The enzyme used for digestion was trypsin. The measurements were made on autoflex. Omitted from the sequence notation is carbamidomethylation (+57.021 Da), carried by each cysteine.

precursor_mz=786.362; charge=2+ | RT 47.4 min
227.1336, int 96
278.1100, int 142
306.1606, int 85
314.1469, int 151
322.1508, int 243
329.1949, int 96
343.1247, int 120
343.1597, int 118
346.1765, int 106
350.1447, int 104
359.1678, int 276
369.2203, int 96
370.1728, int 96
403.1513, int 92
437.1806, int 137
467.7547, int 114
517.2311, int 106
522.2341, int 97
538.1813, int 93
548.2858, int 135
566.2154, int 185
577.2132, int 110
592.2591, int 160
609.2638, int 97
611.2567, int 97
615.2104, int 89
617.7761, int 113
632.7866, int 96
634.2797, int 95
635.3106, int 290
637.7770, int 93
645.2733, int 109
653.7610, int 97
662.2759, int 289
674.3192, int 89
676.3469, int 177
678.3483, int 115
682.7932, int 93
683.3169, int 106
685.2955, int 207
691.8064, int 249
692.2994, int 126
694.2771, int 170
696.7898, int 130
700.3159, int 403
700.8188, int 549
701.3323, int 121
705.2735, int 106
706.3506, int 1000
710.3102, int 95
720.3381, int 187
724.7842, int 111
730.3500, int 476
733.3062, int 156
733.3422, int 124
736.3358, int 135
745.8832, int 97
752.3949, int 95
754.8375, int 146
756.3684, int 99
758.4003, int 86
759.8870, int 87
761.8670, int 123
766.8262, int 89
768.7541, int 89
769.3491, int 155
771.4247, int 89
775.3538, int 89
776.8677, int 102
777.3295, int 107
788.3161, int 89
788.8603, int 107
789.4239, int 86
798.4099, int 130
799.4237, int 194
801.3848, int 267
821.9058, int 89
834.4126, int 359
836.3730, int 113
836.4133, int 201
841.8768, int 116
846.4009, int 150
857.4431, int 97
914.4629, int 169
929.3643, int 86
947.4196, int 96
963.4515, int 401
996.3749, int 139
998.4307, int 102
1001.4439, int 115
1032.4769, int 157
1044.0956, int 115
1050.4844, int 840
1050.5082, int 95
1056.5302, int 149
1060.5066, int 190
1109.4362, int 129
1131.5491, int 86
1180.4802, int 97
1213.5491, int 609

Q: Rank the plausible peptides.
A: TAWYSEQASLEMR (confident, 99%)

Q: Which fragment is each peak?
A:
| m/z | ion |
|---|---|
| 306.16 | y2 |
| 548.29 | y4 |
| 635.31 | y5 |
| 706.35 | y6 |
| 834.41 | y7 |
| 963.45 | y8 |
| 1050.48 | y9 |
| 1213.55 | y10 |
| 700.32 | y11++ |
| 359.17 | b3 |
| 522.23 | b4 |
| 609.26 | b5 |
| 1032.48 | y9-H2O |
| 517.23 | y9-NH3++ |
| 691.81 | y11-NH3++ |
| 437.18 | int. WYS |
| 700.82 | y11++ isotope |

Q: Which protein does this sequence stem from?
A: C-terminal-binding protein 2 (CTBP2, P56545), residues 322 to 334.

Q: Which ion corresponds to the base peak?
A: Peak m/z 706.3506 -> y6: the last 6 residues (ASLEMR), charge 1+.

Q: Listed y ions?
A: y2, y4, y5, y6, y7, y8, y9, y10 and y11.

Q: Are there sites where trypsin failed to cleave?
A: No missed cleavages.